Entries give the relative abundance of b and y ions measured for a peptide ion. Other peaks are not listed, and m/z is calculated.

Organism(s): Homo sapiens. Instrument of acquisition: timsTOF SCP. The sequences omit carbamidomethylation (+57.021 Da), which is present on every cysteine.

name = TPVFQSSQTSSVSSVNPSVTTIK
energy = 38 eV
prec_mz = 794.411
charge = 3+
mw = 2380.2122
mz | abundance | label
:--- | :--- | :---
703.380 | 39 | y14(2+)
745.445 | 93 | y7
747.367 | 8 | b7
859.488 | 65 | y8
958.557 | 38 | y9
1132.621 | 100 | y11

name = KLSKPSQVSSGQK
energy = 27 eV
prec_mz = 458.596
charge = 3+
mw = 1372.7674
mz | abundance | label
:--- | :--- | :---
242.186 | 76 | b2
434.766 | 13 | b8(2+)
459.238 | 95 | y9(2+)
478.282 | 95 | b9(2+)
506.257 | 45 | y5
523.285 | 100 | y10(2+)
566.801 | 71 | y11(2+)
605.325 | 45 | y6
623.344 | 60 | y12(2+)
641.398 | 24 | b6
733.384 | 56 | y7
769.457 | 64 | b7
820.416 | 29 | y8
868.525 | 19 | b8
917.469 | 34 | y9
1099.611 | 49 | b11

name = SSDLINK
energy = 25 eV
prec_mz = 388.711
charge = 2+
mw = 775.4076
mz | abundance | label
:--- | :--- | :---
290.098 | 29 | b3
374.240 | 42 | y3
403.182 | 54 | b4
487.324 | 100 | y4
602.351 | 49 | y5
689.383 | 51 | y6

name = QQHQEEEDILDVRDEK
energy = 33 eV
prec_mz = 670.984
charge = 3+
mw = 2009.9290
mz | abundance | label
:--- | :--- | :---
257.124 | 31 | b2
276.155 | 45 | y2
323.680 | 52 | y5(2+)
326.146 | 77 | b5(2+)
381.193 | 100 | y6(2+)
391.182 | 35 | y3
394.183 | 37 | b3
437.735 | 83 | y7(2+)
455.188 | 65 | b7(2+)
494.277 | 61 | y8(2+)
512.702 | 77 | b8(2+)
522.242 | 15 | b4
547.283 | 45 | y4
551.791 | 81 | y9(2+)
569.244 | 69 | b9(2+)
616.312 | 44 | y10(2+)
646.352 | 26 | y5
651.285 | 42 | b5
680.833 | 51 | y11(2+)
745.354 | 57 | y12(2+)
761.379 | 80 | y6
780.327 | 39 | b6
809.384 | 30 | y13(2+)
874.463 | 34 | y7
877.913 | 73 | y14(2+)
909.370 | 10 | b7
987.547 | 46 | y8
1024.397 | 39 | b8
1102.574 | 48 | y9
1231.616 | 22 | y10

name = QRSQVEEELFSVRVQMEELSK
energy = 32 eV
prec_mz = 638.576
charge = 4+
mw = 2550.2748
mz | abundance | label
:--- | :--- | :---
372.199 | 83 | b3
500.258 | 52 | b4
599.326 | 73 | b5
726.879 | 100 | y12(2+)
728.369 | 62 | b6
736.355 | 68 | y6
783.421 | 48 | y13(2+)
847.943 | 59 | y14(2+)
963.482 | 35 | y8

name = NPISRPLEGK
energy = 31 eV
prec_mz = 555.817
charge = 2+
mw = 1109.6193
mz | abundance | label
:--- | :--- | :---
325.187 | 44 | b3
333.177 | 41 | y3
543.314 | 49 | y5
568.320 | 100 | b5
699.415 | 56 | y6
778.457 | 31 | b7
786.447 | 76 | y7
899.531 | 34 | y8
907.500 | 42 | b8
964.521 | 54 | b9
996.584 | 40 | y9